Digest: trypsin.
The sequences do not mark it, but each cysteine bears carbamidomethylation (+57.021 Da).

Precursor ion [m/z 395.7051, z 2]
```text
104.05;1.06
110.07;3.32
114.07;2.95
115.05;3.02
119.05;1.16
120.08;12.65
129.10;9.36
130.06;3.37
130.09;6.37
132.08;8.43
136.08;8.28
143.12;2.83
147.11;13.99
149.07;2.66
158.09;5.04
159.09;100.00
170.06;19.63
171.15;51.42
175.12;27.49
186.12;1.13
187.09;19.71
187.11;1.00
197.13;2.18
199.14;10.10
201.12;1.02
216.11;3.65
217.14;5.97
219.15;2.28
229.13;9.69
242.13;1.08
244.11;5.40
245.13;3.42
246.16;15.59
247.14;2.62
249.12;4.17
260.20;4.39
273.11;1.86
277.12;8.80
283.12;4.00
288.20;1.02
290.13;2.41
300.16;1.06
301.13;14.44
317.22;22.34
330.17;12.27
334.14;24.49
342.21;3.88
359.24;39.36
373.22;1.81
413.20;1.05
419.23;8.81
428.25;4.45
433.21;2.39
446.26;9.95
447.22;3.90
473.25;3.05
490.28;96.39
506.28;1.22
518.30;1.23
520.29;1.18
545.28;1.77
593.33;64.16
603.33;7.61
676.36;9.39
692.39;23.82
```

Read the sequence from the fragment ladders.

Neutral mass 789.396 Da (precursor m/z 395.7051, 2+).

y series | from C-terminus | start H2O + H+ (19.018):
y1 175.12: +156.10 = R
y2 246.16: +71.04 = A
y3 359.24: +113.08 = L/I
y4 490.28: +131.04 = M
y5 676.36: +186.08 = W
Step from the last y ion to MH+: 114.04 = perhaps N, or G + G

b-ion series, N-terminus onward, starting at 1.007 (a proton):
b ion 115.05: +114.04 = perhaps N, or G + G
b ion 301.13: +186.08 = W

Together the steps give <gap 114.04>WMLAR, with each open stretch written as its mass. Mass does not tell L from I, so L stands for either.

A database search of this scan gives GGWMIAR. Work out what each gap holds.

- GG: calculated 114.043, observed 114.04
Total: 789.396 Da calculated, 789.396 Da from the precursor.

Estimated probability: 95%
Identified fragments: 104.05: Imm-M, 115.05: b2, 158.09: y1-17, 159.09: Imm-W, 175.12: y1, 216.11: int. GW-28, 217.14: int. MI-28, 229.13: y2-17, 244.11: int. GW, 245.13: int. MI, 246.16: y2, 283.12: b3-18, 301.13: b3, 330.17: y5-17^2, 342.21: y3-17, 359.24: y3, 473.25: y4-17, 490.28: y4, 676.36: y5